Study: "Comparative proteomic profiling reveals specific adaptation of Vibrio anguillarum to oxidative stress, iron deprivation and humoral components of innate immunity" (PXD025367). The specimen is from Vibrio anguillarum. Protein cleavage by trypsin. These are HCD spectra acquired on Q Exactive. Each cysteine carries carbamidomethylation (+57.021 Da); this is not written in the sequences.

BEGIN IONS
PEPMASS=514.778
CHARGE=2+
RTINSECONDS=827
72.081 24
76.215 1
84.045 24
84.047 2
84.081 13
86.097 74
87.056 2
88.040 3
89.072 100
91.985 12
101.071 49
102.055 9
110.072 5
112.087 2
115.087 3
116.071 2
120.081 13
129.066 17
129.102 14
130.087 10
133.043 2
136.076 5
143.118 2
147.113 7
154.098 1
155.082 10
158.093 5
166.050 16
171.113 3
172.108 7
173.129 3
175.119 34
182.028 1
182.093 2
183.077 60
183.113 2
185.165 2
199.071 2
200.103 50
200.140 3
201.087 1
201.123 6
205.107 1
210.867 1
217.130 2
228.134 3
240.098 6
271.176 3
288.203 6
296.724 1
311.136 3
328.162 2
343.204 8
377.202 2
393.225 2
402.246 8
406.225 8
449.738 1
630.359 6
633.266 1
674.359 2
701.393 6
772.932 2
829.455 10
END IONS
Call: AQQADINLR, 99%
Calculated mass: 1027.5411 Da
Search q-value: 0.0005
Species: Vibrio anguillarum
Peaks accounted for: {"84.045": "Imm-Q-NH3", "86.097": "Imm-L/I", "87.056": "Imm-N", "88.040": "Imm-D", "101.071": "Imm-Q", "112.087": "Imm-R-NH3", "158.093": "y1-NH3", "172.108": "a2", "175.119": "y1", "182.093": "b2-H2O", "183.077": "b2-NH3", "200.103": "b2", "200.140": "int. IN-CO", "228.134": "int. IN", "271.176": "y2-NH3", "288.203": "y2", "311.136": "b3-NH3", "328.162": "b3", "402.246": "y3", "406.225": "y7-H2O++", "630.359": "y5", "701.393": "y6", "829.455": "y7"}